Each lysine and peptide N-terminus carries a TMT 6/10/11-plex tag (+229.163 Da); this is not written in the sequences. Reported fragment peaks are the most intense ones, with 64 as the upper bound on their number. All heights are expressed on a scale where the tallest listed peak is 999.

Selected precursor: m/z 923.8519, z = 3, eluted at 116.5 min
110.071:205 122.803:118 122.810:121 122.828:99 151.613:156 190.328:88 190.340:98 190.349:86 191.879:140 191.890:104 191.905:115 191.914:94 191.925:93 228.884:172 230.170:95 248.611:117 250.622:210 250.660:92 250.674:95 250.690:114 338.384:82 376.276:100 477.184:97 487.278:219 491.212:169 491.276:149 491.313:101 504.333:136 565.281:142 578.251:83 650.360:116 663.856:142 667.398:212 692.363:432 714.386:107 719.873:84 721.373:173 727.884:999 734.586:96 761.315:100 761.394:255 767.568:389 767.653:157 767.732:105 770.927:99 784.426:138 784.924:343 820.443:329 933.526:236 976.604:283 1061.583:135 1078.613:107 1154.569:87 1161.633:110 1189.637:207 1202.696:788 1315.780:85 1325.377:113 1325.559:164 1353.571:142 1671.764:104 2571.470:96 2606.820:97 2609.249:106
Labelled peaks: 376.276 -> y1, 504.333 -> y2, 667.398 -> y3, 976.604 -> y6, 1202.696 -> y8, 1315.780 -> y9, 565.281 -> b3, 721.373 -> b5, 820.443 -> b6, 933.526 -> b7, 1061.583 -> b8, 1189.637 -> b9, 663.856 -> b10++, 692.363 -> b11++, 727.884 -> b12++, 784.426 -> b13++, 110.071 -> imm(H), 230.170 -> intact tag
Ranking:
1. GYDGVVIQQHGAIPEPLVYQK	high
Elemental formula: C122[13C]8H203N29[15N]2O35; Precursor mass error: +2.6 ppm; Share of listed intensity explained: 45%; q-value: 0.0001; Precursor neutral mass: 2768.534 Da; Residues the ladder does not order: G1-D3, G4-V5, P14-E15, P16-V18

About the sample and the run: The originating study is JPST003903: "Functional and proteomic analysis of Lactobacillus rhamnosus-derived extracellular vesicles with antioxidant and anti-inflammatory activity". Organism of origin: Lacticaseibacillus rhamnosus. Digestion: trypsin. Which fragmentation method? HCD.